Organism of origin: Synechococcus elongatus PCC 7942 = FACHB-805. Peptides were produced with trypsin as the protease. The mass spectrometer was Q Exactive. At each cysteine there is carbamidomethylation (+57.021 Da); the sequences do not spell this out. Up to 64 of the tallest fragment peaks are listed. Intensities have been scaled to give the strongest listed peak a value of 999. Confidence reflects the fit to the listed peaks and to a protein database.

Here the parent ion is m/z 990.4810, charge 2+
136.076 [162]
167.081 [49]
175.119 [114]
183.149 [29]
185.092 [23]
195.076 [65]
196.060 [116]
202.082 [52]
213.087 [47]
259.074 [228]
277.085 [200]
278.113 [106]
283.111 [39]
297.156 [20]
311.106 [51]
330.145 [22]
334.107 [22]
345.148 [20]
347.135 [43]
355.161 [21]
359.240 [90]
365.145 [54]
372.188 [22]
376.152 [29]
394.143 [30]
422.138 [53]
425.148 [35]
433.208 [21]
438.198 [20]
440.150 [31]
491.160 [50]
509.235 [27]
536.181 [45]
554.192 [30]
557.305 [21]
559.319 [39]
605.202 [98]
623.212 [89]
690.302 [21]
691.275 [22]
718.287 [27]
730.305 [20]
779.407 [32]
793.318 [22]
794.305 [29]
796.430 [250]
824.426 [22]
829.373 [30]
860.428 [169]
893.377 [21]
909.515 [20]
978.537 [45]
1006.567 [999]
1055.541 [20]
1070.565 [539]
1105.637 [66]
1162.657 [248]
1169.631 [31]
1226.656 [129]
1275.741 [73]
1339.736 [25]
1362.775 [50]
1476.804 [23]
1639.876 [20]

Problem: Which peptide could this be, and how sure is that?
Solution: EM(ox)YNSLGVPLPGM(ox)AEAIR (very strong, 98%)

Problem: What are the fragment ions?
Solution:
ion	m/z
y1 +R	175.12
y3 +AI	359.24
y5 +AE	559.32
y8 +PGM(ox)	860.43
y10 +PL	1070.57
y11 +V	1169.63
y12 +G	1226.66
y13 +L	1339.74
b2 +EM(ox)	277.09
b3 +Y	440.15
b4 +N	554.19
y8-CH4SO	796.43
y9-CH4SO	909.52
y10-CH4SO	1006.57
y11-CH4SO	1105.64
y12-CH4SO	1162.66
y13-CH4SO	1275.74
y14-CH4SO	1362.78
y16-CH4SO	1639.88
b2-CH4SO	213.09
b2-H2O	259.07
b3-CH4SO	376.15
b3-H2O	422.14
b4-H2O	536.18
b5-H2O	623.21
b7-H2O	793.32
b7-NH3	794.31
b8-NH3	893.38
internal YNS-H2O	347.14
internal YNS	365.15
internal NSLG	372.19
internal M(ox)YN	425.15
Y immonium	136.08